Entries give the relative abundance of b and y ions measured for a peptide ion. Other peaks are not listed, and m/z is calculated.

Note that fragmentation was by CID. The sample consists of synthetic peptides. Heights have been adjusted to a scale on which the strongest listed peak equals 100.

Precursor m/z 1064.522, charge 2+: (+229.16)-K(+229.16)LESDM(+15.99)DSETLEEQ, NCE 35
1) 518.246 2 = y4
2) 587.428 6 = b1
3) 619.293 3 = y5
4) 647.342 16 = b7^2+
5) 690.858 3 = b8^2+
6) 700.512 3 = b2
7) 755.379 16 = b9^2+
8) 805.903 25 = b10^2+
9) 829.555 12 = b3
10) 835.368 6 = y7
11) 862.445 33 = b11^2+
12) 916.587 5 = b4
13) 926.966 70 = b12^2+
14) 950.395 6 = y8
15) 991.487 100 = b13^2+
16) 1031.614 52 = b5
17) 1097.430 5 = y9
18) 1178.649 3 = b6
19) 1293.676 23 = b7
20) 1380.708 3 = b8
21) 1509.751 8 = b9
22) 1610.798 3 = b10
23) 1723.882 3 = b11
24) 1852.925 3 = b12

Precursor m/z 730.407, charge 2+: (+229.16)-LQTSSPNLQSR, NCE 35
1) 262.151 6 = y2
2) 343.254 64 = b1
3) 390.210 9 = y3
4) 471.313 70 = b2
5) 503.294 12 = y4
6) 559.283 6 = y10^2+
7) 572.361 42 = b3
8) 617.337 15 = y5
9) 659.393 64 = b4
10) 714.389 88 = y6
11) 746.425 85 = b5
12) 801.421 42 = y7
13) 843.477 3 = b6
14) 888.453 64 = y8
15) 957.520 42 = b7
16) 989.501 70 = y9
17) 1070.604 36 = b8
18) 1117.560 100 = y10
19) 1198.663 18 = b9
20) 1285.695 24 = b10

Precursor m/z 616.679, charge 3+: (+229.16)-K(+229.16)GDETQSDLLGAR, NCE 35
1) 175.119 1 = y1
2) 294.218 2 = b1^2+
3) 303.178 3 = y3
4) 322.728 2 = b2^2+
5) 380.242 100 = b3^2+
6) 416.262 3 = y4
7) 430.235 1 = y8^2+
8) 444.763 22 = b4^2+
9) 495.287 7 = b5^2+
10) 529.346 62 = y5
11) 545.280 7 = y10^2+
12) 559.316 17 = b6^2+
13) 587.428 3 = b1
14) 602.832 18 = b7^2+
15) 644.373 4 = y6
16) 660.346 97 = b8^2+
17) 716.888 39 = b9^2+
18) 731.405 10 = y7
19) 759.477 5 = b3
20) 773.430 16 = b10^2+
21) 801.941 22 = b11^2+
22) 837.459 20 = b12^2+
23) 859.463 6 = y8
24) 888.519 1 = b4
25) 960.511 10 = y9
26) 989.567 1 = b5
27) 1089.553 21 = y10
28) 1261.602 2 = y12

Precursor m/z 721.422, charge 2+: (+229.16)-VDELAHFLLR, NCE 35
1) 288.203 3 = y2
2) 329.239 19 = b1
3) 401.287 7 = y3
4) 444.266 100 = b2
5) 447.748 62 = b6^2+
6) 521.282 74 = b7^2+
7) 548.355 17 = y4
8) 557.306 1 = y9^2+
9) 573.308 43 = b3
10) 577.824 67 = b8^2+
11) 634.366 27 = b9^2+
12) 685.414 31 = y5
13) 686.392 33 = b4
14) 756.452 28 = y6
15) 757.429 54 = b5
16) 869.536 44 = y7
17) 894.488 26 = b6
18) 998.578 95 = y8
19) 1041.557 17 = b7
20) 1113.605 60 = y9
21) 1154.641 17 = b8
22) 1267.725 27 = b9

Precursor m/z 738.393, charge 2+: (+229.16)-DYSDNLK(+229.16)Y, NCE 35
1) 345.197 24 = b1
2) 508.260 10 = b2
3) 539.339 20 = y2
4) 595.292 7 = b3
5) 647.856 100 = b7^2+
6) 652.423 9 = y3
7) 710.319 90 = b4
8) 766.466 73 = y4
9) 824.362 11 = b5
10) 881.493 9 = y5
11) 937.446 14 = b6
12) 968.525 19 = y6
13) 1131.588 26 = y7

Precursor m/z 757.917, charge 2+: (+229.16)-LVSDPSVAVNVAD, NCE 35
1) 343.254 7 = b1
2) 418.193 29 = y4
3) 442.323 7 = b2
4) 517.262 14 = y5
5) 529.355 14 = b3
6) 588.299 43 = y6
7) 644.382 36 = b4
8) 687.367 14 = y7
9) 741.434 21 = b5
10) 828.466 14 = b6
11) 871.452 14 = y9
12) 927.535 100 = b7
13) 986.479 7 = y10
14) 998.572 36 = b8
15) 1097.640 100 = b9
16) 1172.579 7 = y12
17) 1211.683 14 = b10

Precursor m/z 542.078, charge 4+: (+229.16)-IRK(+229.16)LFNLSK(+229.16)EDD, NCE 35
1) 411.706 100 = y5^2+
2) 448.636 29 = b7^3+
3) 468.248 29 = y6^2+
4) 477.646 43 = b8^3+
5) 485.352 29 = b4^2+
6) 596.732 57 = b9^3+
7) 608.352 14 = y11^3+
8) 615.908 43 = b6^2+
9) 639.747 57 = b10^3+
10) 672.450 29 = b7^2+
11) 678.089 43 = b11^3+
12) 735.372 43 = y4
13) 822.404 29 = y5

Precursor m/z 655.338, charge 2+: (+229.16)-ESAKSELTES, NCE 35
1) 235.092 7 = y2
2) 336.140 11 = y3
3) 431.229 5 = b6^2+
4) 446.245 1 = b2
5) 449.224 5 = y4
6) 487.771 7 = b7^2+
7) 517.282 2 = b3
8) 538.295 21 = b8^2+
9) 578.267 9 = y5
10) 602.817 100 = b9^2+
11) 645.377 31 = b4
12) 665.299 3 = y6
13) 732.409 6 = b5
14) 793.394 3 = y7
15) 861.452 17 = b6
16) 974.536 44 = b7
17) 1075.583 17 = b8

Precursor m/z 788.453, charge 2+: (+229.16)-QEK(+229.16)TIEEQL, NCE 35
1) 358.229 5 = b1
2) 473.292 14 = b4^2+
3) 487.271 10 = b2
4) 529.834 24 = b5^2+
5) 594.355 73 = b6^2+
6) 658.877 98 = b7^2+
7) 722.906 100 = b8^2+
8) 732.377 40 = y6
9) 844.529 4 = b3
10) 945.577 4 = b4
11) 1058.661 7 = b5
12) 1089.635 11 = y7
13) 1187.704 8 = b6
14) 1218.678 7 = y8
15) 1316.746 8 = b7